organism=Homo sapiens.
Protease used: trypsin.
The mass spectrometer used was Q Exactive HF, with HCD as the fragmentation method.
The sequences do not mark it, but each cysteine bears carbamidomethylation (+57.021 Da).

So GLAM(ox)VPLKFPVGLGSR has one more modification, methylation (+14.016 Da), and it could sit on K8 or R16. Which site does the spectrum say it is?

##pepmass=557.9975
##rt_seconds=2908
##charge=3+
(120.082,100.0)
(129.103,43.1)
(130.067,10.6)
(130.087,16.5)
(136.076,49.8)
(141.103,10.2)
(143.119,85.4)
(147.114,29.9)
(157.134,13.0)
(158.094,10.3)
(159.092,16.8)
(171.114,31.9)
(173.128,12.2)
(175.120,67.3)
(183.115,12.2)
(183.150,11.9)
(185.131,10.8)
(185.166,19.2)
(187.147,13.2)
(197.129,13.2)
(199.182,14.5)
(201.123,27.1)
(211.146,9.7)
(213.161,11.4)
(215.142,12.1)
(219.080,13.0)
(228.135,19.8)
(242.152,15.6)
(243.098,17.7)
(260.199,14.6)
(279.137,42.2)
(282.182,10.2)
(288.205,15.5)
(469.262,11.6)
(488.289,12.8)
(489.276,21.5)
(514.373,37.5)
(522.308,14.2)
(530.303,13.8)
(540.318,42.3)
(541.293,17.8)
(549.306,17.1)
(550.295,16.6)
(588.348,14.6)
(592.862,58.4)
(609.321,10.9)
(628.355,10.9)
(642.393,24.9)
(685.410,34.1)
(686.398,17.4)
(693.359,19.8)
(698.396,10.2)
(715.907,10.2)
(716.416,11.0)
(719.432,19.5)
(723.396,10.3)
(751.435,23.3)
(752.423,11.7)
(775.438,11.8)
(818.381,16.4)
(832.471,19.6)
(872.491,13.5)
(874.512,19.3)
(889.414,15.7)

The modification is placed on K8, which gives GLAM(ox)VPLK(me)FPVGLGSR. What is seen for y1 at 175.120, y5 at 489.276 and y7 at 685.410 fits K8 and does not fit R16.

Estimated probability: 90%
Assigned peaks:
120.082: imm. F
143.119: a2
158.094: y1-NH3
171.114: b2
175.120: y1
228.135: internal GLG
242.152: b3
489.276: y5
588.348: y6
592.862: y11 2+
642.393: y12 2+
685.410: y7
698.396: b7
715.907: y13 2+
716.416: y13 2+ isotope
719.432: y14-CH4SO 2+
751.435: y14 2+
832.471: y8